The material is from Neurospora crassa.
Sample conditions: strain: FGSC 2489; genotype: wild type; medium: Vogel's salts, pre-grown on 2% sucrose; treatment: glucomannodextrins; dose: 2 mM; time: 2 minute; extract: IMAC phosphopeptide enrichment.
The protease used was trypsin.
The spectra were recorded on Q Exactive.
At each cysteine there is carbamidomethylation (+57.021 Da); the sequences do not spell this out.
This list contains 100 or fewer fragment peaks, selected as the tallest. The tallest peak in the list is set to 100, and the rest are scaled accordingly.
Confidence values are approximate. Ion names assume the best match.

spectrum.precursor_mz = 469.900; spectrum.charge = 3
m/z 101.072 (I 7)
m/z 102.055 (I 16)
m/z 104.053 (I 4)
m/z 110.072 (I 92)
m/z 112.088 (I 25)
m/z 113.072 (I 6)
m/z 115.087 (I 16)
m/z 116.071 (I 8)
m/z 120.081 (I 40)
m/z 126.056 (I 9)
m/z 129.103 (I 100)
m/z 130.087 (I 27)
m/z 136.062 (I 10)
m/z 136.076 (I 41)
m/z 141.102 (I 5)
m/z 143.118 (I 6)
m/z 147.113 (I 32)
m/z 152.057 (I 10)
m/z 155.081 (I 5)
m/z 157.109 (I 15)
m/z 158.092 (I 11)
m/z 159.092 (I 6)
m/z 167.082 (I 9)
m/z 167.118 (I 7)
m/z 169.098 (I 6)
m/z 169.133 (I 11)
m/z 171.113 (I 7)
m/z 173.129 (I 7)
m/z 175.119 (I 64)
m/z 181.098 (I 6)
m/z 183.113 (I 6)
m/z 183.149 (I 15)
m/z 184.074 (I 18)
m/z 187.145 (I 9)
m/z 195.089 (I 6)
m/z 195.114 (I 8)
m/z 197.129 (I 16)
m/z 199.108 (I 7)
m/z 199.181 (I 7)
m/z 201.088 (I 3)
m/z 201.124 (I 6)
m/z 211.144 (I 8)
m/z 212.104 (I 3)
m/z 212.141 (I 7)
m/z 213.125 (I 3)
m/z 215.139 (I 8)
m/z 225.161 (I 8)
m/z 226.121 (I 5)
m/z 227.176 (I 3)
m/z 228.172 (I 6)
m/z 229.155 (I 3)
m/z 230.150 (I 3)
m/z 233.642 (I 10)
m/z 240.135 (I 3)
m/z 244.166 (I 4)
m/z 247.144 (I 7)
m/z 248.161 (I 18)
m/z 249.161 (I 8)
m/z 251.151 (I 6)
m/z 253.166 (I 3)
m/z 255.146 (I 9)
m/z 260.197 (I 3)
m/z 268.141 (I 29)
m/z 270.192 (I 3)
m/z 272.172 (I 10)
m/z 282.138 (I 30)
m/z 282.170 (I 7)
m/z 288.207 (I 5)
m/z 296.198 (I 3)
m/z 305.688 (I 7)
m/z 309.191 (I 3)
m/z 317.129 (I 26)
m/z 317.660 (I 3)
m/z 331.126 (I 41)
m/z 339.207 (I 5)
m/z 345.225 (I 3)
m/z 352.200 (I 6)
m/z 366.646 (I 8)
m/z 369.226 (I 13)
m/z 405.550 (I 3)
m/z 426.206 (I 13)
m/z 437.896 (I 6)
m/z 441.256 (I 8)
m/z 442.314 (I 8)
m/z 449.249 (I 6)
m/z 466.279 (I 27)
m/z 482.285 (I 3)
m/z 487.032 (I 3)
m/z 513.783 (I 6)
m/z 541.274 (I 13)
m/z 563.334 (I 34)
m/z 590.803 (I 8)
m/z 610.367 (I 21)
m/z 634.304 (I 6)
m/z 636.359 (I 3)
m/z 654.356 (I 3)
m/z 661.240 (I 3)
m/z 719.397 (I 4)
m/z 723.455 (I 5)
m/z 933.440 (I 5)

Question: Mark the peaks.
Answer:
102.055	imm(E)
110.072	imm(H)
112.088	imm(R-NH3)
157.109	y1-H2O
158.092	y1-NH3
175.119	y1
233.642	y4^2
255.146	y2-NH3
268.141	b2-H2O
272.172	y2
282.138	b5-H3PO4^2
282.170	y5^2
317.660	b6-H3PO4^2
331.126	b5^2
352.200	y3-NH3
366.646	b6^2
369.226	y3
426.206	b4-H3PO4
449.249	y4-NH3
466.279	y4
563.334	y5
634.304	b6-H3PO4
661.240	b5

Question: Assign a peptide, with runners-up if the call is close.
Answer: RES(ph)AHALPPPPR (0.99)

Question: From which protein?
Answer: C2H2-type domain-containing protein (NCU02994, Q1K941), residues 1270 to 1281.

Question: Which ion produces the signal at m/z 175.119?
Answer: That peak, m/z 175.119, is y1: the last residue (R), charge 1+.

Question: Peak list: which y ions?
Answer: y1, y2, y3, y4 and y5.